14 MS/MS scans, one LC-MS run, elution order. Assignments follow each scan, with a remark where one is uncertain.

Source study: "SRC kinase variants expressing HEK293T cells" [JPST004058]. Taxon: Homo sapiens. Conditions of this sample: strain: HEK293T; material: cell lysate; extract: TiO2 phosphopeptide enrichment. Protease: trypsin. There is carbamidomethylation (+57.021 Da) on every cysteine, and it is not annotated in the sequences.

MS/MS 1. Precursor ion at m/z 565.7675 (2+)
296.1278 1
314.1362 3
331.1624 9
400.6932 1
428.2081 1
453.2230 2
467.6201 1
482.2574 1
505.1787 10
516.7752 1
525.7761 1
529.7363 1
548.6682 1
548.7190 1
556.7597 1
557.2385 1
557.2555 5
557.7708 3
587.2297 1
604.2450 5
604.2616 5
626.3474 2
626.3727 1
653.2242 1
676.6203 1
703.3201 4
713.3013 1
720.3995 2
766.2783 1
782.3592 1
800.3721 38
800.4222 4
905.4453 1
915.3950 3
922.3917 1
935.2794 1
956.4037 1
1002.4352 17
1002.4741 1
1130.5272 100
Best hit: KSDPVVSY(+79.97)R
Probability: 99%
Modified residues: phosphorylation on Y8; Backbone bonds with an ion: 7 of 8; Observed mass: 1129.520 Da
Matched peaks:
296.1278 1 none
314.1362 3 b(3)-NH3
331.1624 9 b(3)
400.6932 1 y(6)^2
428.2081 1 b(4)
453.2230 2 none
467.6201 1 none
482.2574 1 none
505.1787 10 y(3)
516.7752 1 prec-H3PO4^2
525.7761 1 none
529.7363 1 none
548.6682 1 none
548.7190 1 none
556.7597 1 prec-H2O^2
557.2385 1 none
557.2555 5 prec-NH3^2
557.7708 3 none
587.2297 1 y(4)-NH3
604.2450 5 y(4)
604.2616 5 none
626.3474 2 b(6)
626.3727 1 none
653.2242 1 none
676.6203 1 none
703.3201 4 y(5)
713.3013 1 none
720.3995 2 none
766.2783 1 none
782.3592 1 y(6)-H2O
800.3721 38 y(6)
800.4222 4 none
905.4453 1 none
915.3950 3 y(7)
922.3917 1 none
935.2794 1 none
956.4037 1 b(8)
1002.4352 17 y(8)
1002.4741 1 none
1130.5272 100 prec

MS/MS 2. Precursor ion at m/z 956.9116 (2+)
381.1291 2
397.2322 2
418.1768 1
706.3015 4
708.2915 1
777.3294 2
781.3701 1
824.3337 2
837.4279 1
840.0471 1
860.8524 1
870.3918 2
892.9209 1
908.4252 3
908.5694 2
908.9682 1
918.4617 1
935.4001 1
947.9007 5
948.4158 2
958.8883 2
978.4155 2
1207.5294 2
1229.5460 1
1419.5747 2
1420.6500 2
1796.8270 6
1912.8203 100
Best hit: RGS(+79.97)LPDTQPSQGPST(+79.97)PK
Probability: 30%
Next best: RGS(+79.97)LPDTQPS(+79.97)QGPSTPK, probability 15%; RGS(+79.97)LPDTQPSQGPS(+79.97)TPK, probability 10%
The doubt is over which residue is modified.
Observed mass: 1911.809 Da
Matched peaks (top candidate):
381.1291 2 b(3)
397.2322 2 none
418.1768 1 none
706.3015 4 b(6)
708.2915 1 none
777.3294 2 y(7)-NH3
781.3701 1 none
824.3337 2 none
837.4279 1 b(8)-H3PO4
840.0471 1 none
860.8524 1 none
870.3918 2 none
892.9209 1 none
908.4252 3 none
908.5694 2 none
908.9682 1 none
918.4617 1 none
935.4001 1 b(8)
947.9007 5 prec-H2O^2
948.4158 2 prec-NH3^2
958.8883 2 none
978.4155 2 y(9)
1207.5294 2 y(11)
1229.5460 1 b(11)-H2O
1419.5747 2 none
1420.6500 2 none
1796.8270 6 none
1912.8203 100 prec

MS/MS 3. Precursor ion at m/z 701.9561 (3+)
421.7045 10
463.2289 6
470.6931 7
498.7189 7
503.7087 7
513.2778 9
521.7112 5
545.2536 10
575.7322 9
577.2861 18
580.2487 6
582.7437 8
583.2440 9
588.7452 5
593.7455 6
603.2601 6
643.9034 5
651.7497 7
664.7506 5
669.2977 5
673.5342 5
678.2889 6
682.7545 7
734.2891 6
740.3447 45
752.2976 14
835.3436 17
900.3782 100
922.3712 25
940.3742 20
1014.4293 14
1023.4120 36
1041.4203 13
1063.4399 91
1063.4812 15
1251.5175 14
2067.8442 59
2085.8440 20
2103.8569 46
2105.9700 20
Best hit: TTRT(+79.97)PDTSTYCYETAEK
Probability: 80%
Next best: TT(+79.97)RTPDTSTYCYETAEK, probability 15%
The doubt is over which residue is modified.
Observed mass: 2102.846 Da
Matched peaks (top candidate):
421.7045 10 b(8)-H3PO4^2
463.2289 6 none
470.6931 7 b(8)^2
498.7189 7 none
503.7087 7 none
513.2778 9 none
521.7112 5 none
545.2536 10 none
575.7322 9 none
577.2861 18 y(5)
580.2487 6 none
582.7437 8 y(9)^2
583.2440 9 y(9)^2 M+1
588.7452 5 none
593.7455 6 b(10)-H2O^2
603.2601 6 none
643.9034 5 none
651.7497 7 none
664.7506 5 none
669.2977 5 prec-H3PO4^3
673.5342 5 none
678.2889 6 none
682.7545 7 b(11)^2
734.2891 6 y(12)^2
740.3447 45 y(6)
752.2976 14 b(6)
835.3436 17 b(7)-H2O
900.3782 100 y(7)
922.3712 25 b(8)-H2O
940.3742 20 b(8)
1014.4293 14 none
1023.4120 36 b(9)-H2O
1041.4203 13 b(9)
1063.4399 91 y(8)
1063.4812 15 none
1251.5175 14 y(10)
2067.8442 59 none
2085.8440 20 none
2103.8569 46 prec
2105.9700 20 none

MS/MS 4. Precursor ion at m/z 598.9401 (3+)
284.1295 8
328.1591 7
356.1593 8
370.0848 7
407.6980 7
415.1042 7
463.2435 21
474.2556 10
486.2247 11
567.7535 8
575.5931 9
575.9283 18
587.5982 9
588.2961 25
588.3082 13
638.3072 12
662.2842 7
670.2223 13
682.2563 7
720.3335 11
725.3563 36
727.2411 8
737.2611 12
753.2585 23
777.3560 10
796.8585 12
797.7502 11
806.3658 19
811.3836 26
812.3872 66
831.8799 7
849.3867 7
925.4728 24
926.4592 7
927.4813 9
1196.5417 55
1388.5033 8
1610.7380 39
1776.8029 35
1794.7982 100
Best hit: DEDFYSILSLNS(+79.97)RR
Probability: 75%
Next best: DEDFYSILS(+79.97)LNSRR, probability 10%
The doubt is over which residue is modified.
Observed mass: 1793.798 Da
Matched peaks (top candidate):
284.1295 8 none
328.1591 7 none
356.1593 8 none
370.0848 7 none
407.6980 7 none
415.1042 7 none
463.2435 21 y(7)^2
474.2556 10 none
486.2247 11 none
567.7535 8 none
575.5931 9 none
575.9283 18 none
587.5982 9 none
588.2961 25 none
588.3082 13 none
638.3072 12 none
662.2842 7 none
670.2223 13 none
682.2563 7 none
720.3335 11 none
725.3563 36 y(5)
727.2411 8 none
737.2611 12 none
753.2585 23 none
777.3560 10 none
796.8585 12 none
797.7502 11 none
806.3658 19 none
811.3836 26 none
812.3872 66 y(6)
831.8799 7 y(13)-NH3^2
849.3867 7 none
925.4728 24 y(7)
926.4592 7 none
927.4813 9 none
1196.5417 55 none
1388.5033 8 none
1610.7380 39 none
1776.8029 35 none
1794.7982 100 none

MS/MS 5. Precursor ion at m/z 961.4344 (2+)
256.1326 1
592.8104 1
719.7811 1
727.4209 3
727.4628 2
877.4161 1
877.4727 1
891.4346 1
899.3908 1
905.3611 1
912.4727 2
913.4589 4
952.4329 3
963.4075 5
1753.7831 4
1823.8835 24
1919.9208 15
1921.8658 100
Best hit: APSDS(+79.97)SLGTPSDGRPELR
Probability: 20%
Next best: APSDSS(+79.97)LGTPSDGRPELR, probability 15%; APS(+79.97)DSSLGTPSDGRPELR, probability 10%; APSDSSLGT(+79.97)PSDGRPELR, probability 5%
The doubt is over which residue is modified.
Observed mass: 1920.854 Da
Matched peaks (top candidate):
256.1326 1 b(3)
592.8104 1 y(11)^2
719.7811 1 none
727.4209 3 y(6)
727.4628 2 none
877.4161 1 none
877.4727 1 none
891.4346 1 none
899.3908 1 none
905.3611 1 none
912.4727 2 none
913.4589 4 none
952.4329 3 prec-H2O^2
963.4075 5 none
1753.7831 4 y(16)
1823.8835 24 none
1919.9208 15 none
1921.8658 100 prec

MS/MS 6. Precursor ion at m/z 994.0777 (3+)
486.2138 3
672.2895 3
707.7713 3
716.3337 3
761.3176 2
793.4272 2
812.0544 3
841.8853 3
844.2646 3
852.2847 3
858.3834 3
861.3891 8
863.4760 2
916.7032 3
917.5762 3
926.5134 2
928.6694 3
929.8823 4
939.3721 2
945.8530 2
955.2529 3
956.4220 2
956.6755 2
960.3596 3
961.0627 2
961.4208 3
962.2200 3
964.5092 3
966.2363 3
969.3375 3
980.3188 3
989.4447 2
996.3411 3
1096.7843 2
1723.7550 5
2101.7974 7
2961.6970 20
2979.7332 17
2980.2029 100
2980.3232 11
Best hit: ALEEGDGSVSGSS(+79.97)PRSDIS(+79.97)QPASQDGMR
Probability: 15%
Next best: ALEEGDGSVS(+79.97)GSSPRSDIS(+79.97)QPASQDGMR, probability 10%; ALEEGDGSVSGSSPRS(+79.97)DIS(+79.97)QPASQDGMR, probability 5%; ALEEGDGSVSGSS(+79.97)PRS(+79.97)DISQPASQDGMR, probability 5%
The doubt is over which residue is modified.
Observed mass: 2979.211 Da
Matched peaks (top candidate):
486.2138 3 y(9)-H2O^2
672.2895 3 b(7)
707.7713 3 none
716.3337 3 none
761.3176 2 none
793.4272 2 none
812.0544 3 none
841.8853 3 none
844.2646 3 none
852.2847 3 none
858.3834 3 b(9)
861.3891 8 y(8)
863.4760 2 none
916.7032 3 none
917.5762 3 none
926.5134 2 none
928.6694 3 none
929.8823 4 none
939.3721 2 none
945.8530 2 none
955.2529 3 none
956.4220 2 none
956.6755 2 none
960.3596 3 none
961.0627 2 none
961.4208 3 prec-H3PO4^3
962.2200 3 none
964.5092 3 none
966.2363 3 none
969.3375 3 none
980.3188 3 none
989.4447 2 y(9)
996.3411 3 none
1096.7843 2 none
1723.7550 5 none
2101.7974 7 b(20)-H2O
2961.6970 20 none
2979.7332 17 none
2980.2029 100 prec
2980.3232 11 none

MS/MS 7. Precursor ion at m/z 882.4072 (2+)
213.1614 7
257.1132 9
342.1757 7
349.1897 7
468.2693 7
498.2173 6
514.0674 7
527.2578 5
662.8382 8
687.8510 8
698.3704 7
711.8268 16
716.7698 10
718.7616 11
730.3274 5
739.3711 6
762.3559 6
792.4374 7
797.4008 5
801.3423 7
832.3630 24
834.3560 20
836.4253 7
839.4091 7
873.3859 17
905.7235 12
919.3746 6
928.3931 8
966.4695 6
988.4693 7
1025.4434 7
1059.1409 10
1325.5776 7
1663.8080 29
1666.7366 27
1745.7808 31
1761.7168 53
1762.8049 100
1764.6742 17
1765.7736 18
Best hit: QNVPSGGPVPS(+79.97)PQTYR
Probability: 30%
Next best: QNVPSGGPVPSPQTY(+79.97)R, probability 20%; QNVPSGGPVPSPQT(+79.97)YR, probability 10%
The doubt is over which residue is modified.
Observed mass: 1762.800 Da
Matched peaks (top candidate):
213.1614 7 none
257.1132 9 none
342.1757 7 b(3)
349.1897 7 none
468.2693 7 none
498.2173 6 none
514.0674 7 none
527.2578 5 none
662.8382 8 y(13)-H3PO4^2
687.8510 8 none
698.3704 7 none
711.8268 16 y(13)^2
716.7698 10 none
718.7616 11 none
730.3274 5 none
739.3711 6 none
762.3559 6 none
792.4374 7 none
797.4008 5 none
801.3423 7 none
832.3630 24 none
834.3560 20 none
836.4253 7 b(9)
839.4091 7 none
873.3859 17 none
905.7235 12 none
919.3746 6 none
928.3931 8 y(7)
966.4695 6 none
988.4693 7 none
1025.4434 7 none
1059.1409 10 none
1325.5776 7 b(13)
1663.8080 29 none
1666.7366 27 none
1745.7808 31 none
1761.7168 53 none
1762.8049 100 none
1764.6742 17 none
1765.7736 18 none

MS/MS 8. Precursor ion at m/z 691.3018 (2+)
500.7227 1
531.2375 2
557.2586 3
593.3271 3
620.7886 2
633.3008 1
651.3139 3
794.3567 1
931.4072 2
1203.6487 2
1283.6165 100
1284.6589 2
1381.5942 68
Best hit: IGDGMNAY(+79.97)VAYK
Probability: 30%
Next best: IGDGMNAYVAY(+79.97)K, probability 25%
The doubt is over which residue is modified.
Observed mass: 1380.589 Da
Matched peaks (top candidate):
500.7227 1 none
531.2375 2 none
557.2586 3 none
593.3271 3 none
620.7886 2 none
633.3008 1 none
651.3139 3 none
794.3567 1 y(6)
931.4072 2 none
1203.6487 2 none
1283.6165 100 none
1284.6589 2 none
1381.5942 68 prec

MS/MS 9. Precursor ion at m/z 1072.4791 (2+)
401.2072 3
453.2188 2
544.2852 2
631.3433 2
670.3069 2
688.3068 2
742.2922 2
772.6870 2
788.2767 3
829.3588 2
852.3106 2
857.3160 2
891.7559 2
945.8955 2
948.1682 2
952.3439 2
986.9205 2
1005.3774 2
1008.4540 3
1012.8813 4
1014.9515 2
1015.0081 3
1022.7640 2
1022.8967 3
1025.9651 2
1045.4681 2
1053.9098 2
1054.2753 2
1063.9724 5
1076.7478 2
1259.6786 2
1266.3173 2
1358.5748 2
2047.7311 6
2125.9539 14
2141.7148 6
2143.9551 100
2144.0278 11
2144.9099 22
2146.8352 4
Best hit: ETLGSEAVSSNVIDYGHAS(+79.97)K
Probability: 30%
Next best: ETLGSEAVSSNVIDY(+79.97)GHASK, probability 25%
The doubt is over which residue is modified.
Observed mass: 2142.944 Da
Matched peaks (top candidate):
401.2072 3 b(4)
453.2188 2 none
544.2852 2 none
631.3433 2 none
670.3069 2 b(7)-H2O
688.3068 2 b(7)
742.2922 2 y(6)
772.6870 2 none
788.2767 3 none
829.3588 2 none
852.3106 2 none
857.3160 2 y(7)
891.7559 2 none
945.8955 2 none
948.1682 2 none
952.3439 2 none
986.9205 2 none
1005.3774 2 none
1008.4540 3 none
1012.8813 4 none
1014.9515 2 none
1015.0081 3 none
1022.7640 2 none
1022.8967 3 none
1025.9651 2 none
1045.4681 2 none
1053.9098 2 none
1054.2753 2 none
1063.9724 5 prec-NH3^2
1076.7478 2 none
1259.6786 2 none
1266.3173 2 none
1358.5748 2 none
2047.7311 6 none
2125.9539 14 none
2141.7148 6 none
2143.9551 100 prec
2144.0278 11 none
2144.9099 22 none
2146.8352 4 none

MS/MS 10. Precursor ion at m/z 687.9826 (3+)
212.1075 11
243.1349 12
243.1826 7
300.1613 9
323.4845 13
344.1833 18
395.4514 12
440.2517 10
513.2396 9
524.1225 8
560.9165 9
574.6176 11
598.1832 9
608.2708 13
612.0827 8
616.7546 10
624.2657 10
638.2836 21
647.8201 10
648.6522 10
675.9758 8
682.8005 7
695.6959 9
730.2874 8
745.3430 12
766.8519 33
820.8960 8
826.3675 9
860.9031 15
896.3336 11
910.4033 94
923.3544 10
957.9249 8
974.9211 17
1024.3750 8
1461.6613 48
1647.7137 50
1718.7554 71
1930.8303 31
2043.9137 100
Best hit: LETADAPARLEYY(+79.97)ENAR
Probability: 55%
Next best: LETADAPARLEY(+79.97)YENAR, probability 40%
The doubt is over which residue is modified.
Observed mass: 2060.926 Da
Matched peaks (top candidate):
212.1075 11 none
243.1349 12 b(2)
243.1826 7 none
300.1613 9 none
323.4845 13 none
344.1833 18 b(3)
395.4514 12 none
440.2517 10 none
513.2396 9 none
524.1225 8 none
560.9165 9 none
574.6176 11 none
598.1832 9 none
608.2708 13 none
612.0827 8 none
616.7546 10 none
624.2657 10 none
638.2836 21 y(9)-H2O^2
647.8201 10 none
648.6522 10 none
675.9758 8 none
682.8005 7 y(10)^2
695.6959 9 none
730.2874 8 none
745.3430 12 none
766.8519 33 y(12)^2
820.8960 8 none
826.3675 9 none
860.9031 15 none
896.3336 11 none
910.4033 94 y(15)^2
923.3544 10 none
957.9249 8 none
974.9211 17 y(16)^2
1024.3750 8 y(7)
1461.6613 48 y(11)
1647.7137 50 y(13)
1718.7554 71 y(14)
1930.8303 31 y(16)-H2O
2043.9137 100 none

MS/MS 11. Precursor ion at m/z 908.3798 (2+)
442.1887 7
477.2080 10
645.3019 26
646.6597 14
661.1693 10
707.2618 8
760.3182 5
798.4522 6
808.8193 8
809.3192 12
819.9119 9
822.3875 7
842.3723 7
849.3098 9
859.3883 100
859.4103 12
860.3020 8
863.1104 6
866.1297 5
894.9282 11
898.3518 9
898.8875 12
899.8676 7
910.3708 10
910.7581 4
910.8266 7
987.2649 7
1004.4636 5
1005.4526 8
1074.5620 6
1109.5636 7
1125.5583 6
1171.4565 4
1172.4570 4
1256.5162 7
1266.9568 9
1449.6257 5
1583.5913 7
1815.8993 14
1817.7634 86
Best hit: KAS(+79.97)PPSGLWS(+79.97)PAYASH
Probability: 65%
Next best: KAS(+79.97)PPS(+79.97)GLWSPAYASH, probability 15%; KASPPS(+79.97)GLWS(+79.97)PAYASH, probability 10%
The doubt is over which residue is modified.
Observed mass: 1814.745 Da
Matched peaks (top candidate):
442.1887 7 none
477.2080 10 y(4)
645.3019 26 y(6)
646.6597 14 none
661.1693 10 none
707.2618 8 none
760.3182 5 none
798.4522 6 none
808.8193 8 y(14)^2
809.3192 12 y(14)^2 M+1
819.9119 9 none
822.3875 7 none
842.3723 7 none
849.3098 9 none
859.3883 100 prec-H3PO4^2
859.4103 12 none
860.3020 8 none
863.1104 6 none
866.1297 5 none
894.9282 11 none
898.3518 9 none
898.8875 12 none
899.8676 7 prec-NH3^2
910.3708 10 none
910.7581 4 none
910.8266 7 none
987.2649 7 none
1004.4636 5 b(9)
1005.4526 8 none
1074.5620 6 none
1109.5636 7 none
1125.5583 6 none
1171.4565 4 b(10)
1172.4570 4 b(10) M+1
1256.5162 7 none
1266.9568 9 none
1449.6257 5 y(13)
1583.5913 7 none
1815.8993 14 none
1817.7634 86 none

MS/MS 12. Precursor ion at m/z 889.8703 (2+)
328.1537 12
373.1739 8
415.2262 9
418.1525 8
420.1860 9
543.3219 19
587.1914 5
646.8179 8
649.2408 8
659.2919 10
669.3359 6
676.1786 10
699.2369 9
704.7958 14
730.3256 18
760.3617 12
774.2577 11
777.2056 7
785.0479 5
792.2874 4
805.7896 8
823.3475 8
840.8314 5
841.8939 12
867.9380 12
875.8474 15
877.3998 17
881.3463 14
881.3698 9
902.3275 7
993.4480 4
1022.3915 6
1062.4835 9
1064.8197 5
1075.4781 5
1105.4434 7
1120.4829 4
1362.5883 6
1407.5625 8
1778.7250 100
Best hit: SGDITY(+79.97)GQFAQLY(+79.97)R
Probability: 95%
Next best: SGDIT(+79.97)YGQFAQLY(+79.97)R, probability 5%
The doubt is over which residue is modified.
Modified residues: phosphorylation on Y6 and phosphorylation on Y13; Backbone bonds with an ion: 7 of 13; Observed mass: 1777.726 Da
Matched peaks (top candidate):
328.1537 12 none
373.1739 8 b(4)
415.2262 9 none
418.1525 8 y(2)
420.1860 9 none
543.3219 19 none
587.1914 5 none
646.8179 8 none
649.2408 8 none
659.2919 10 y(4)
669.3359 6 none
676.1786 10 none
699.2369 9 b(6)-H2O
704.7958 14 none
730.3256 18 y(5)
760.3617 12 none
774.2577 11 b(7)
777.2056 7 none
785.0479 5 none
792.2874 4 none
805.7896 8 none
823.3475 8 none
840.8314 5 none
841.8939 12 none
867.9380 12 none
875.8474 15 none
877.3998 17 y(6)
881.3463 14 prec-NH3^2
881.3698 9 none
902.3275 7 b(8)
993.4480 4 none
1022.3915 6 none
1062.4835 9 y(8)
1064.8197 5 none
1075.4781 5 none
1105.4434 7 none
1120.4829 4 none
1362.5883 6 none
1407.5625 8 none
1778.7250 100 prec

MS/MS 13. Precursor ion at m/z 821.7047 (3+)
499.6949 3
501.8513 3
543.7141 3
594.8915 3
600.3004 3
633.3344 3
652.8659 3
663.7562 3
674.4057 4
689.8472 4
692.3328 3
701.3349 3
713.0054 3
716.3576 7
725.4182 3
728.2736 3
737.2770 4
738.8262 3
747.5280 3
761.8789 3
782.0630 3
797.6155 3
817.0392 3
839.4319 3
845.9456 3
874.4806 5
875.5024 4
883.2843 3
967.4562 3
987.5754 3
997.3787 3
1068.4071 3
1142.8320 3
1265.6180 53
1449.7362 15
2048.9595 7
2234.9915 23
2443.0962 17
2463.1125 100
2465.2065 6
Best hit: EVGEDY(+79.97)QIAIPDSHLPVSEER
Probability: 90%
Modified residues: phosphorylation on Y6; Backbone bonds with an ion: 8 of 20; Observed mass: 2462.092 Da
Matched peaks:
499.6949 3 none
501.8513 3 none
543.7141 3 none
594.8915 3 none
600.3004 3 none
633.3344 3 none
652.8659 3 none
663.7562 3 none
674.4057 4 none
689.8472 4 y(12)^2
692.3328 3 none
701.3349 3 none
713.0054 3 none
716.3576 7 y(6)
725.4182 3 none
728.2736 3 none
737.2770 4 none
738.8262 3 none
747.5280 3 none
761.8789 3 none
782.0630 3 none
797.6155 3 none
817.0392 3 none
839.4319 3 none
845.9456 3 y(15)^2
874.4806 5 none
875.5024 4 none
883.2843 3 b(7)-H2O
967.4562 3 y(16)^2
987.5754 3 none
997.3787 3 none
1068.4071 3 b(9)-NH3
1142.8320 3 none
1265.6180 53 y(11)
1449.7362 15 y(13)
2048.9595 7 y(17)
2234.9915 23 y(19)
2443.0962 17 none
2463.1125 100 prec
2465.2065 6 none

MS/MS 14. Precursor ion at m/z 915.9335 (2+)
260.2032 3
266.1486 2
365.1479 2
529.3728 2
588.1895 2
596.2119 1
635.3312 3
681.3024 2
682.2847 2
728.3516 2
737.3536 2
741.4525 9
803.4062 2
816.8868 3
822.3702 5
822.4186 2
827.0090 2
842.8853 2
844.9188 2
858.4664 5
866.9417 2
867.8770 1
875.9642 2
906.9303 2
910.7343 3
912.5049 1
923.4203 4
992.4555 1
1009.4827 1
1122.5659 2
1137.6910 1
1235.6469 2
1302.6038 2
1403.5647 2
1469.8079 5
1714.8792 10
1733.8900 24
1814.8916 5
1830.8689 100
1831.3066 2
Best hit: AKNS(+79.97)DLLTS(+79.97)PDVGLLK
Probability: 98%
Modified residues: phosphorylation on S4 and phosphorylation on S9; Backbone bonds with an ion: 7 of 15; Observed mass: 1829.852 Da
Matched peaks:
260.2032 3 none
266.1486 2 none
365.1479 2 none
529.3728 2 y(5)
588.1895 2 none
596.2119 1 b(5)
635.3312 3 none
681.3024 2 none
682.2847 2 none
728.3516 2 none
737.3536 2 b(14)-H3PO4^2
741.4525 9 y(7)
803.4062 2 none
816.8868 3 none
822.3702 5 b(7)
822.4186 2 none
827.0090 2 none
842.8853 2 b(15)^2
844.9188 2 none
858.4664 5 none
866.9417 2 prec-H3PO4^2
867.8770 1 none
875.9642 2 none
906.9303 2 prec-H2O^2
910.7343 3 none
912.5049 1 none
923.4203 4 b(8)
992.4555 1 b(9)-H3PO4
1009.4827 1 y(9)
1122.5659 2 y(10)
1137.6910 1 y(11)-H3PO4
1235.6469 2 y(11)
1302.6038 2 none
1403.5647 2 none
1469.8079 5 none
1714.8792 10 none
1733.8900 24 none
1814.8916 5 none
1830.8689 100 prec
1831.3066 2 none